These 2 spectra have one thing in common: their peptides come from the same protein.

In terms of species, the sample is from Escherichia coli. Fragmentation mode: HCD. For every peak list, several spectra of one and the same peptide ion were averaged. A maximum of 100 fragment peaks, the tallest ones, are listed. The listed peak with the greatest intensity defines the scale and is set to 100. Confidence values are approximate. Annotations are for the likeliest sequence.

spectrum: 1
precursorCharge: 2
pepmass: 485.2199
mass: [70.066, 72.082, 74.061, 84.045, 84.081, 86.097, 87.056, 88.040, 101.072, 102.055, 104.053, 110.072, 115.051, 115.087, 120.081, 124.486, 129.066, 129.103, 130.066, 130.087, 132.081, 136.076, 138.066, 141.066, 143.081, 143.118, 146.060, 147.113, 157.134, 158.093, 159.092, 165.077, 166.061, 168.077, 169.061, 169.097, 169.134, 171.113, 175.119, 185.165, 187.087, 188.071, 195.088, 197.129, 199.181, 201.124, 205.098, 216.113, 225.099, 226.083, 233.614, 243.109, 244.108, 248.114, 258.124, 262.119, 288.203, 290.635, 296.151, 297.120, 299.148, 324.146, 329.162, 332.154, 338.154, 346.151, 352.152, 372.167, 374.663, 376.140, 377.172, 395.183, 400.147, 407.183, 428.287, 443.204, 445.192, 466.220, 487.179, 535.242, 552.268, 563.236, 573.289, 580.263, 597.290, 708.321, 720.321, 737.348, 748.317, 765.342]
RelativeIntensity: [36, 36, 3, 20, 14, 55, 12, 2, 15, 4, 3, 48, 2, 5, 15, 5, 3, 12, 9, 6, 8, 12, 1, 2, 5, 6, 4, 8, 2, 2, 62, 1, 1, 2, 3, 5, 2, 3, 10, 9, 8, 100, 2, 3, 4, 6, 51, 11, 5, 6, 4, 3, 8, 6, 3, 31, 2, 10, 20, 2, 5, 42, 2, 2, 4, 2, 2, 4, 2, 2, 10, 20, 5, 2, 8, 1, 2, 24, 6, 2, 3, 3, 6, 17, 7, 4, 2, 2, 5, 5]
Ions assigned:
m/z 205.10: y1 +W
m/z 262.12: y2 +G
m/z 324.15: b2 +HW
m/z 395.18: b3 +A
m/z 466.22: b4 +A
m/z 233.61: b4^2
m/z 580.26: b5 +N
m/z 290.64: b5^2
m/z 708.32: b6 +Q
m/z 765.34: b7 +G
m/z 187.09: y1-H2O
m/z 244.11: y2-H2O
m/z 372.17: y3-H2O
m/z 377.17: b3-H2O
m/z 563.24: b5-NH3
m/z 346.15: b6-NH3^2
m/z 748.32: b7-NH3
m/z 374.66: b7-NH3^2
m/z 296.15: a2
m/z 552.27: a5
m/z 737.35: a7
m/z 329.16: internal-WAA
m/z 443.20: internal-WAAN
m/z 84.05: Imm-Q-NH3
m/z 87.06: Imm-N
m/z 101.07: Imm-Q
m/z 110.07: Imm-H
m/z 159.09: Imm-W
Leading candidate: HWAANQGW
Estimated probability: 0.99

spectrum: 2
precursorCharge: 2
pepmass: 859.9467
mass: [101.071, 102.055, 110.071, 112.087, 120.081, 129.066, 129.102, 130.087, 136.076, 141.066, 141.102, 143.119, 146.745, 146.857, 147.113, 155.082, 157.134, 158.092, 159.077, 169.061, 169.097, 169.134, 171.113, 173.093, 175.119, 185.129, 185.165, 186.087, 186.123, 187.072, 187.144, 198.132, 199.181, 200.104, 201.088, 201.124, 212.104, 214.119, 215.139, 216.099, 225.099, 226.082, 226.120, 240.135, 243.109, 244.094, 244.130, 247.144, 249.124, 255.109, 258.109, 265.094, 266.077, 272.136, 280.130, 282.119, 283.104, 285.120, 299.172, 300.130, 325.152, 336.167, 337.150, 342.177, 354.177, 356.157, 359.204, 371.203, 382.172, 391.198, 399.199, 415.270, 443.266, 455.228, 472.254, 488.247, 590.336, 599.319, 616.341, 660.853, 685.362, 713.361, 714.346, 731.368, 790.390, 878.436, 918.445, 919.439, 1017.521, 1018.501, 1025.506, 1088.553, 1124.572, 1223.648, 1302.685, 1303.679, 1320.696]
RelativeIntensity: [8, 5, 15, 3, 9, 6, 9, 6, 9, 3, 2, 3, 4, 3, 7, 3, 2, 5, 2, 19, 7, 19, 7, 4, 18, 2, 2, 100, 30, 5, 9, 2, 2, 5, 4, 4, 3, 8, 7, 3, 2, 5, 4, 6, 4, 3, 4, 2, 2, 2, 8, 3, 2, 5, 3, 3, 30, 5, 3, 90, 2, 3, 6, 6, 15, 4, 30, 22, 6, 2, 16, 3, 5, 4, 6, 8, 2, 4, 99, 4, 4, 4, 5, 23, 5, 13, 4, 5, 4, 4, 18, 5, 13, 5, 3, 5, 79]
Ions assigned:
m/z 175.12: y1 +R
m/z 359.20: y3 +PS
m/z 488.25: y4 +E
m/z 616.34: y5 +K
m/z 731.37: y6 +N[Deamidated]
m/z 878.44: y7 +F
m/z 1025.51: y8 +F
m/z 1124.57: y9 +V
m/z 1223.65: y10 +V
m/z 1320.70: y11 +P
m/z 660.85: y11^2
m/z 186.09: b2 +GQ
m/z 300.13: b3 +N
m/z 399.20: b4 +V
m/z 342.18: y3-NH3
m/z 599.32: y5-NH3
m/z 713.36: y6-H2O
m/z 714.35: y6-NH3
m/z 1302.69: y11-H2O
m/z 1303.68: y11-NH3
m/z 169.06: b2-NH3
m/z 282.12: b3-H2O
m/z 283.10: b3-NH3
m/z 382.17: b4-NH3
m/z 158.09: a2
m/z 272.14: a3
m/z 371.20: a4
m/z 186.12: internal-NV-CO
m/z 214.12: internal-NV
m/z 243.11: internal-QN
m/z 244.13: internal-N[Deamidated]K
m/z 247.14: internal-VF
m/z 391.20: internal-FN[Deamidated]K
m/z 443.27: internal-PVVF
m/z 590.34: internal-PVVFF
m/z 101.07: Imm-Q
m/z 102.06: Imm-E
m/z 112.09: Imm-R-NH3
m/z 120.08: Imm-F
Leading candidate: GQNVPVVFFN[Deamidated]KEPSR
Estimated probability: 0.99

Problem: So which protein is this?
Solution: D-galactose/methyl-galactoside binding periplasmic protein MglB (mglB, P0AEE5).

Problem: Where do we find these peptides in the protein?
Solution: GQNVPVVFFNKEPSR (105-119), HWAANQGW (149-156).

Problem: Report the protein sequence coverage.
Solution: The peptides include 23 of the 332 residues of the protein (7%).